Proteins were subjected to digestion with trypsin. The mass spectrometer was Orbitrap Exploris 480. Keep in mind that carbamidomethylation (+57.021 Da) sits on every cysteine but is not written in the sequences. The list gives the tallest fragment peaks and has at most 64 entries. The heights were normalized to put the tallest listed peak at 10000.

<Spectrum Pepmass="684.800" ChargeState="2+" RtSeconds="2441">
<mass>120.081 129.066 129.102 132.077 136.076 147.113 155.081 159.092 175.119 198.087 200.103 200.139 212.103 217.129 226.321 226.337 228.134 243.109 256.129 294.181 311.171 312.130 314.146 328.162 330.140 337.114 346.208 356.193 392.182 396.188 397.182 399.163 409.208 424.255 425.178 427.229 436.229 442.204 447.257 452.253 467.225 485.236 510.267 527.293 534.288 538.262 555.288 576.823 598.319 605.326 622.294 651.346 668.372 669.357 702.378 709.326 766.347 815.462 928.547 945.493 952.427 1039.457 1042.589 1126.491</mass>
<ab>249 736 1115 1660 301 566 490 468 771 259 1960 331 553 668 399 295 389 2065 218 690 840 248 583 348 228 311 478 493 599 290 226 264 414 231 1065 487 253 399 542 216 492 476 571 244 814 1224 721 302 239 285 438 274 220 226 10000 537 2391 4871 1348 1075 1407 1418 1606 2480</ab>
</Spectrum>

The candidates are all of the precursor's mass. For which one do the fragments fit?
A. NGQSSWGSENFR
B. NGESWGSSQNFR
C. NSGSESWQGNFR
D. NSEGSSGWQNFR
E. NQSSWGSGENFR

NQSSWGSGENFR, labeled E. Match counts for b and y ions: 3 for A, 2 for B, 2 for C, 2 for D and 10 for E.

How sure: 99%
Fragment matches:
1126.49,y_10
766.35,y_7
243.11,b_2
1039.46,y_9
952.43,y_8
175.12,y_1
709.33,y_6
159.09,imm(W)
622.29,y_5
399.16,b_4-H2O
436.23,y_3
120.08,imm(F)
312.13,b_3-H2O
330.14,b_3
Another precursor seems to contribute: GAAQNIIPASTGAAK, charge 2, m/z 685.37; its peaks: b_2 129.07, y_1 147.11, b_3 200.10, b_4 328.16, y_4 346.21, b_5 442.20, y_5 447.26, y_6 534.29, b_6 555.29, y_7 605.33, b_7 668.37, y_8 702.38, y_9 815.46, y_10 928.55, y_11 1042.59